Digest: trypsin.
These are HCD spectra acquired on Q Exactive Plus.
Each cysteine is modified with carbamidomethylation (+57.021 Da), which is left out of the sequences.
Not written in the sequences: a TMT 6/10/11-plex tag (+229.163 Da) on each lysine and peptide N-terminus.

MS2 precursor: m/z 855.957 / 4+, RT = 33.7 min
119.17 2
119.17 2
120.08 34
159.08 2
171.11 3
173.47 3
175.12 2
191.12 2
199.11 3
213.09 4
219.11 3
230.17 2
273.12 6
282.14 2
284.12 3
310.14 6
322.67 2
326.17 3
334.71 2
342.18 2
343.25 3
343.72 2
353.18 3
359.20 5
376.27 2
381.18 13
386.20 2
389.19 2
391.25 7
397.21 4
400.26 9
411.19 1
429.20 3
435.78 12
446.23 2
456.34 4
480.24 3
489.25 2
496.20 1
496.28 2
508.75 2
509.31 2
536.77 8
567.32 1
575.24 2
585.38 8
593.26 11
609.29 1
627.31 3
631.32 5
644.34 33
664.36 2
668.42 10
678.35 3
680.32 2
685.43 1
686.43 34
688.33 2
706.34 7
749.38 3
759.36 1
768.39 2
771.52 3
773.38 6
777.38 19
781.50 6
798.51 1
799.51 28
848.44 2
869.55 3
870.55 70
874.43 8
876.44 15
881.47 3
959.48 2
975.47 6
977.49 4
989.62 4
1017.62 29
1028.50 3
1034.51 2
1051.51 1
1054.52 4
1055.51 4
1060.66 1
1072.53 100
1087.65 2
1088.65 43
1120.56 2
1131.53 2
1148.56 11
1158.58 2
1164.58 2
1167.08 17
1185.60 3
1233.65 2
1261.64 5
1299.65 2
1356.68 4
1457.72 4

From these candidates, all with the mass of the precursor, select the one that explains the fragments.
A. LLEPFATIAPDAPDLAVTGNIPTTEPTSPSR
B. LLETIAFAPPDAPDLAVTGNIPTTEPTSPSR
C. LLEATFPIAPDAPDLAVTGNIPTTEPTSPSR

It is B, LLETIAFAPPDAPDLAVTGNIPTTEPTSPSR. Matched b and y ions stand at 17 for A, 23 for B and 17 for C.

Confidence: 0.99
Fragment annotation: 1072.53 [y10] | 870.55 [b6] | 1088.65 [b8] | 120.08 [Imm-F] | 686.43 [b4] | 644.34 [y6] | 1017.62 [b7] | 799.51 [b5] | 1167.08 [y23^2+] | 381.18 [internal APPD] | 593.26 [internal PPDAPD] | 668.42 [b4-H2O] | 536.77 [y10^2+] | 874.43 [y8] | 585.38 [b3] | 310.14 [internal PPD] | 273.12 [internal TGN] | 975.47 [y9] | 773.38 [y7] | 781.50 [b5-H2O] | 359.20 [y3] | 397.21 [internal APDL] | 1356.68 [y13] | 1055.51 [y10-H2O isotope] | 1054.52 [y10-H2O] | 456.34 [b2] | 1457.72 [y14] | 989.62 [a7] | 213.09 [internal PD] | 326.17 [internal PDL] | 771.52 [a5] | 219.11 [internal AF] | 343.25 [b1] | 1185.60 [y11] | 199.11 [internal PT] | 284.12 [internal PDA] | 627.31 [y6-NH3] | 429.20 [internal PTTE] | 171.11 [internal AV] | 496.28 [internal PDLAV] | 446.23 [y4] | 191.12 [internal AF-CO] | 322.67 [y6^2+] | 1299.65 [y12] | 230.17 [cleaved tag] | 1158.58 [y23-NH3^2+] | 342.18 [y3-NH3] | 386.20 [internal TGNI] | 175.12 [y1] | 159.08 [internal TG] | 1060.66 [a8] | 609.29 [internal PDAPDL] | 496.20 [internal PDAPD]